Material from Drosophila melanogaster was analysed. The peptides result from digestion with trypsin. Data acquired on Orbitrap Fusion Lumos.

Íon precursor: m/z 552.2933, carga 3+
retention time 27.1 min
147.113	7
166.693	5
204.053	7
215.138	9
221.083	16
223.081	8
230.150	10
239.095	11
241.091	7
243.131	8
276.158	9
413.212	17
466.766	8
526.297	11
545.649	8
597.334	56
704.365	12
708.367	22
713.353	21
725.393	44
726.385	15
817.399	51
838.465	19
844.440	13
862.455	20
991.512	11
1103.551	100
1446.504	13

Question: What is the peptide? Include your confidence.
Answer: TKEELSELQAIHEK
Estimated confidence: 99%

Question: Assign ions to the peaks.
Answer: 147.113 (y1), 215.138 (internal EL-CO), 230.150 (b2), 243.131 (internal EL), 276.158 (y2), 413.212 (y3), 526.297 (y4), 597.334 (y5), 704.365 (y12-H2O(2+)), 708.367 (y6-NH3), 713.353 (y12(2+)), 725.393 (y6), 817.399 (b7), 838.465 (y7)